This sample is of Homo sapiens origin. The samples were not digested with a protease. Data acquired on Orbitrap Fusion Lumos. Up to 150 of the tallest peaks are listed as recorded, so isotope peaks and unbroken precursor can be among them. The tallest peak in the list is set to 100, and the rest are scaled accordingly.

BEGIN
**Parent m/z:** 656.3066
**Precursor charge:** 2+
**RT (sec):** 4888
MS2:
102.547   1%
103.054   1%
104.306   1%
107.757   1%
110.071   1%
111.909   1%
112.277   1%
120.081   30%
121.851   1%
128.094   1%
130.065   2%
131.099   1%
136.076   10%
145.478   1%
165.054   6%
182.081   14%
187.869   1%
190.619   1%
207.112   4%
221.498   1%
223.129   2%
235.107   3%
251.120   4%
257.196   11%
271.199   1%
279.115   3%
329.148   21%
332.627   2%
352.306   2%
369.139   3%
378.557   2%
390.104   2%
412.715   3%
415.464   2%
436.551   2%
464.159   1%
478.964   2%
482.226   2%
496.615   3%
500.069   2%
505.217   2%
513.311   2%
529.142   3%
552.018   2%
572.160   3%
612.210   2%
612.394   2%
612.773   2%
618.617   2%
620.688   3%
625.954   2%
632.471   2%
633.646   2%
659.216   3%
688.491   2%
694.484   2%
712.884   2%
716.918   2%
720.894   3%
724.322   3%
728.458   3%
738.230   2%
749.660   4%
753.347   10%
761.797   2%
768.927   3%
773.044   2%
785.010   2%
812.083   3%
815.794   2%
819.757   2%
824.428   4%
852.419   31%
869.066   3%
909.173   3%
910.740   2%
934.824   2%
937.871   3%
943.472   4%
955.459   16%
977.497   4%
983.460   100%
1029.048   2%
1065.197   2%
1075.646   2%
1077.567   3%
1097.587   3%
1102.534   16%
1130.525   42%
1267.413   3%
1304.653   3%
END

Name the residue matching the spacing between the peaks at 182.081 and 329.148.
The spacing comes out at 147.067. That corresponds to phenylalanine (F), residue mass 147.068.

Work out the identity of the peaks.
120.08 is imm F; 136.08 is imm Y; 182.08 is y1; 251.12 is internal-MF-CO; 279.12 is internal-MF; 329.15 is y2; 369.14 is b3; 482.23 is b4; 753.35 is b6; 824.43 is a7; 852.42 is b7; 943.47 is y7; 955.46 is a8; 983.46 is b8; 1102.53 is a9; 1130.53 is b9

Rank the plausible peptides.
(-17.03)-QEQLRDVMFY, 99%